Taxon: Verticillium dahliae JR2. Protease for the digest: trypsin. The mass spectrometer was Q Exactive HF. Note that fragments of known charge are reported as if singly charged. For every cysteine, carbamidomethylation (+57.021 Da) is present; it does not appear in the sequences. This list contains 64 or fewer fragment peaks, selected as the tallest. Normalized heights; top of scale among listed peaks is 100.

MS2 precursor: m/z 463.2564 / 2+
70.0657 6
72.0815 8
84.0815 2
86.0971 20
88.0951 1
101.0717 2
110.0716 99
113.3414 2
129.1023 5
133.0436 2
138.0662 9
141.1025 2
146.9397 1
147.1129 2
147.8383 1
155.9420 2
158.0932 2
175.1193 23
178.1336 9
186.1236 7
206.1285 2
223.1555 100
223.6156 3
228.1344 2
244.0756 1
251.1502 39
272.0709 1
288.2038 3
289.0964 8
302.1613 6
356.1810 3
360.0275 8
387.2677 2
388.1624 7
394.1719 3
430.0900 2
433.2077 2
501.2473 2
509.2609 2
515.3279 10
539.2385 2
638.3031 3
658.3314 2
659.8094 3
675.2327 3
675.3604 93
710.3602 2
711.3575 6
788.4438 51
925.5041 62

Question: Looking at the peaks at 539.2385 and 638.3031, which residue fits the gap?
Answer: They sit 99.0646 apart, and that matches valine (V) (residue mass 99.0684).

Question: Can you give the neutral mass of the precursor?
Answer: Neutral mass: 924.498 Da; formula: (m/z − 1.00728) × 2.

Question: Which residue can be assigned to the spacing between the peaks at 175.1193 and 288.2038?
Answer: The spacing comes out at 113.0845. That corresponds to leucine or isoleucine (L/I), residue mass 113.0841.

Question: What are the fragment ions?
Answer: y1 +R (175.1193), y2 +L (288.2038), y3 +V (387.2677), y4 +Q (515.3279), y5 +C (675.3604), y6 +I (788.4438), b2 +HI (251.1502), b4 +CQ (539.2385), b5 +V (638.3031), y1-NH3 (158.0932), y5-NH3 (658.3314), a2 (223.1555), prec (925.5041), int. QV (228.1344), int. CQ (289.0964), int. CQV (388.1624), int. ICQV (501.2473), V immonium (72.0815), L/I immonium (86.0971), Q immonium (101.0717), H immonium (110.0716), C(cam) immonium (133.0436)

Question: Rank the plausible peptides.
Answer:
- HICQVLR (0.99)

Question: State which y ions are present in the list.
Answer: y1, y2, y3, y4, y5 and y6.